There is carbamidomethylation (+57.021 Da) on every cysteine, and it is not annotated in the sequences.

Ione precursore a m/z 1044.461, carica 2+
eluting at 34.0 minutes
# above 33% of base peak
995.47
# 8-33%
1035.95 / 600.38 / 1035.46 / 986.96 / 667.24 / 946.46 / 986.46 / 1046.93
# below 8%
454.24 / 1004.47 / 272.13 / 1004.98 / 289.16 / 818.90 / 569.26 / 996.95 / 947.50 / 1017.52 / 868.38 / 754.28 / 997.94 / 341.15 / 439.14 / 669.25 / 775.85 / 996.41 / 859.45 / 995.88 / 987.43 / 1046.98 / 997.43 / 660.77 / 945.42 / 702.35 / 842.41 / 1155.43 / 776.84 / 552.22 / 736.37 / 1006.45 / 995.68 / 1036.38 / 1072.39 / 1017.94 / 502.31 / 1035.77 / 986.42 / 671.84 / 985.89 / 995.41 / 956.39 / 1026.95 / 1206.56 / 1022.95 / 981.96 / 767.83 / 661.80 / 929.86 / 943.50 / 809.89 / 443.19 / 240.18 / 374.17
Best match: RDS[+79.9663]LDSSTEASGSDVVLGGR
Estimated confidence: probable
Could also be: none found
Molecular formula: C79H135N26O38P | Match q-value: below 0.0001 | Protein: TBC1 domain family member 30 (TBC1D30, Q9Y2I9) | Location: 112-131 | Neutral mass: 2086.907 Da | Residues whose order the peaks leave open: R1-D2, S7-E9, A10-S11, G12-D14, V15-L17, G18-R20
What each peak is:
m/z 289.16: y3
m/z 600.38: y6
m/z 859.45: y9
m/z 1017.52: y11
m/z 272.13: b2
m/z 439.14: b3
m/z 552.22: b4
m/z 667.24: b5
m/z 754.28: b6
m/z 702.35: y15-H2O++
m/z 454.24: b4-H3PO4
m/z 569.26: b5-H3PO4
m/z 995.47: parent-H3PO4++
m/z 1035.46: parent-H2O++
m/z 1035.95: parent-NH3++

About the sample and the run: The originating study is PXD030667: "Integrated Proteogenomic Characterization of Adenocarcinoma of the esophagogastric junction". The sample comes from Homo sapiens. Proteins were digested with trypsin. The instrument was autoflex.